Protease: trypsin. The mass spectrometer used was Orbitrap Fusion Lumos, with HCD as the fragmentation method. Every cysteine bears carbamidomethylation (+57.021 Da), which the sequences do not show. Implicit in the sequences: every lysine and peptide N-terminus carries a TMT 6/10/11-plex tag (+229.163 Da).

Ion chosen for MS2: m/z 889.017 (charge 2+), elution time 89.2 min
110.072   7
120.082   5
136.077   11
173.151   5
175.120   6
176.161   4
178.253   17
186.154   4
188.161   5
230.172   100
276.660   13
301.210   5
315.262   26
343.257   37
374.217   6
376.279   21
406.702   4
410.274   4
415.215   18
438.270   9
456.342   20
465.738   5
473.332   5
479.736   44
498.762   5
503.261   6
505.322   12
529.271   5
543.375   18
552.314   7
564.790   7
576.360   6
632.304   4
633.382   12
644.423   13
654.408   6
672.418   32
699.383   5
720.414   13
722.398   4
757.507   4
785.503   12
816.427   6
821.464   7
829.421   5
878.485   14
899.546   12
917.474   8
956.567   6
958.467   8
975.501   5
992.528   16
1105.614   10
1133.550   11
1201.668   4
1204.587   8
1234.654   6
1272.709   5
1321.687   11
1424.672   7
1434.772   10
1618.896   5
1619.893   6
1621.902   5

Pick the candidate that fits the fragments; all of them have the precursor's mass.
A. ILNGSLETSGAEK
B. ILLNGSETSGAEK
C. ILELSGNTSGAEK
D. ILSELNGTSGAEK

Final answer: D, ILSELNGTSGAEK. b and y ions with a match: 13 for A, 13 for B, 15 for C and 21 for D.

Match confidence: 0.99
Assigned peaks: 230.172 is whole tag, 343.257 is b1, 672.418 is b4, 315.262 is a1, 376.279 is y1, 456.342 is b2, 543.375 is b3, 992.528 is y8, 878.485 is y7, 720.414 is y5, 644.423 is a4, 505.322 is y2, 899.546 is b6, 785.503 is b5, 633.382 is y4, 1321.687 is y11, 1105.614 is y9, 1434.772 is y12, 821.464 is y6, 956.567 is b7, 1234.654 is y10, 654.408 is b4-H2O, 576.360 is y3, 1272.709 is b11, 975.501 is y8-NH3, 757.507 is a5, 1201.668 is b10